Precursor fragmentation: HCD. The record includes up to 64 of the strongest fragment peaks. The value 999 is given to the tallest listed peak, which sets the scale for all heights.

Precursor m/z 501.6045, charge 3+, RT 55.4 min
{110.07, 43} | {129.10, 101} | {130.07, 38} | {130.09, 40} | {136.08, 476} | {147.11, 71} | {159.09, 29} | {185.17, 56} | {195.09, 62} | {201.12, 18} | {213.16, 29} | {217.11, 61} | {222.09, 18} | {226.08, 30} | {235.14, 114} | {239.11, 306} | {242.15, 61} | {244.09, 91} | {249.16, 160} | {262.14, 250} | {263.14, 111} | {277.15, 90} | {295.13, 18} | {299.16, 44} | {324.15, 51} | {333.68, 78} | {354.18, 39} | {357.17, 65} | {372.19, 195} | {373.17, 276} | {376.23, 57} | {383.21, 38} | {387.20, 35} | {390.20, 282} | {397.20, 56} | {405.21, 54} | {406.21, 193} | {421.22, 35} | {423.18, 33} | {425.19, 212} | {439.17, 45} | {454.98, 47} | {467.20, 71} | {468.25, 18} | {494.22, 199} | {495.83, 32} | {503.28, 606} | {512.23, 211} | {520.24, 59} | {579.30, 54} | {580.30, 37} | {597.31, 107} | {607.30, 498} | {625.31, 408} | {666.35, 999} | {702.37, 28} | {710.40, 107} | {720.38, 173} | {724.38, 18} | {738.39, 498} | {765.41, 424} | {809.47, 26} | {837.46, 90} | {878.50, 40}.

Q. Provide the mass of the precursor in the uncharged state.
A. Applying (m/z − 1.00728) × 3 yields 1501.792 Da.

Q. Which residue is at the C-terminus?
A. Lysine [K].

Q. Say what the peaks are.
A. 147.11 y1 | 262.14 y2 | 390.20 y3 | 503.28 y4 | 666.35 y5 | 333.68 y5++ | 765.41 y6 | 383.21 y6++ | 878.50 y7 | 239.11 b2 | 425.19 b3 | 512.23 b4 | 625.31 b5 | 738.39 b6 | 837.46 b7 | 129.10 y1-H2O | 130.09 y1-NH3 | 372.19 y3-H2O | 373.17 y3-NH3 | 494.22 b4-H2O | 607.30 b5-H2O | 720.38 b6-H2O | 397.20 a3 | 597.31 a5 | 710.40 a6 | 809.47 a7 | 185.17 internal-LV-CO | 201.12 internal-SL | 213.16 internal-LV | 235.14 internal-VY-CO | 242.15 internal-LQ | 244.09 internal-QD | 249.16 internal-YL-CO | 263.14 internal-VY | 277.15 internal-YL | 324.15 internal-HW | 357.17 internal-LQD | 376.23 internal-LVY | 387.20 internal-WSL | 405.21 internal-YLQ | 520.24 internal-YLQD | 110.07 immonium H | 136.08 immonium Y | 159.09 immonium W

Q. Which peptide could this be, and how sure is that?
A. THWSLLVYLQDK
Est. probability: 99%

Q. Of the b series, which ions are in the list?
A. b2, b3, b4, b5, b6 and b7.

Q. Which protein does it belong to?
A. Sentrin-specific protease 8 (SENP8, Q96LD8), residues 101 to 112.

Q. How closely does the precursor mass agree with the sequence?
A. The error is -0.8 ppm, given a calculated m/z of 501.6049.